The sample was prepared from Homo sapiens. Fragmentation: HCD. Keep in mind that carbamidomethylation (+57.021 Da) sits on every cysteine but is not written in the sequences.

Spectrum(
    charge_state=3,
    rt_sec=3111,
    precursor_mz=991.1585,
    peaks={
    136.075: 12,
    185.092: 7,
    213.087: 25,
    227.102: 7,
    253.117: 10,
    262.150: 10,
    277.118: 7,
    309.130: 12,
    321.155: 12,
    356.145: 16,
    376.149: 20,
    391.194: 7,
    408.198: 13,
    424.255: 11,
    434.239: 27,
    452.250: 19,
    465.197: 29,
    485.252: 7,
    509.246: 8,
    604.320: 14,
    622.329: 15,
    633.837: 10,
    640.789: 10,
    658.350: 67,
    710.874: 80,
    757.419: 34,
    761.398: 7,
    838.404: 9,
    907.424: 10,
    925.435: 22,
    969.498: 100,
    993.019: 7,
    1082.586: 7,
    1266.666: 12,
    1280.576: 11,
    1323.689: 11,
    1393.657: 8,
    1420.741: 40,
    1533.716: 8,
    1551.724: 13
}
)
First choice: NGHVTISESPEELGTPGPSLPDVPGIESR
Posterior probability: 99%
Mods: none
Chemical formula: C127H203N35O47
Calculated monoisotopic mass: 2970.4571 Da
Bonds covered: 18 of 28
Observed mass: 2970.454 Da
Residues whose order the peaks leave open: N1-H3, S7-E8, P10-E12, P18-S19, P21-D22, P24-I26, S28-R29
Fragment annotation:
y_2 +SR: 262.150
y_3 +E: 391.194
y_6 +PGI: 658.350
y_7 +V: 757.419
y_9 +PD: 969.498
y_9(2+): 485.252
y_10 +L: 1082.586
y_12 +PS: 1266.666
y_12(2+): 633.837
y_13 +G: 1323.689
y_14 +P: 1420.741
y_14(2+): 710.874
y_15(2+) +T: 761.398
b_3 +NGH: 309.130
b_4 +V: 408.198
b_5 +T: 509.246
b_6 +I: 622.329
b_8 +SE: 838.404
b_9 +S: 925.435
b_12 +PEE: 1280.576
b_12(2+): 640.789
b_13 +L: 1393.657
b_15 +GT: 1551.724
b_6-H2O: 604.320
b_9-H2O: 907.424
b_15-H2O: 1533.716
internal-SP: 185.092
internal-PD: 213.087
internal-PE: 227.102
internal-PEE: 356.145
internal-PGPSL: 452.250